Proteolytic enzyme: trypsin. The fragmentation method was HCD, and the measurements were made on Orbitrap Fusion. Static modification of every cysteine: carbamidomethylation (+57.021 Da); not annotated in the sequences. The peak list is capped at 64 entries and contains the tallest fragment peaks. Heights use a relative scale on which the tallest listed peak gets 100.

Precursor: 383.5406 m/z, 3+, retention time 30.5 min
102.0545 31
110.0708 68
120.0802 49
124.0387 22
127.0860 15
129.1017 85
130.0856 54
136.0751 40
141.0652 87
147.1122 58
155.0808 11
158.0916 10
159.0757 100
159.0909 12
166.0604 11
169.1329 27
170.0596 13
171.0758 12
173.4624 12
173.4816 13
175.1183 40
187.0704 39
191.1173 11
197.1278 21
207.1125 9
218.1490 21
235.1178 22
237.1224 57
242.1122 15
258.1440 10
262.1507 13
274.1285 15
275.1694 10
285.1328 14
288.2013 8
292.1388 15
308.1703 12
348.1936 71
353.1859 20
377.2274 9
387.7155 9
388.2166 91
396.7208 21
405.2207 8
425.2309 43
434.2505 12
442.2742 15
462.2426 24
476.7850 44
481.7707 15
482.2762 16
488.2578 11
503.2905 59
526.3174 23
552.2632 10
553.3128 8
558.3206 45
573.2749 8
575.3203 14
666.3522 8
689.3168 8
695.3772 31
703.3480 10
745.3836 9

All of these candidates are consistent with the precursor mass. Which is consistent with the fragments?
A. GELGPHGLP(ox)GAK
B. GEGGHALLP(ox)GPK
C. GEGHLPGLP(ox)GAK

Chosen: A (GELGPHGLP(ox)GAK). Matching the b and y ions to the spectrum gives 11 for A, 3 for B and 7 for C.

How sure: 90%
Ions assigned:
E immonium: 102.05
H immonium: 110.07
internal-GP-CO: 127.09
y1-H2O: 129.10
y1-NH3: 130.09
y1: 147.11
internal-GP: 155.08
a2: 159.08
internal-P(ox)G: 171.08
b2: 187.07
y2: 218.15
internal-PH: 235.12
internal-P(ox)GA: 242.11
y3-NH3: 258.14
y3: 275.17
internal-GPH: 292.14
internal-HGL: 308.17
y7(2+): 348.19
y4: 388.22
y8(2+): 396.72
internal-LGPH: 405.22
y9(2+): 425.23
y10(2+): 481.77
y10(2+) isotope: 482.28
y6: 558.32
b6-H2O: 573.27
y7: 695.38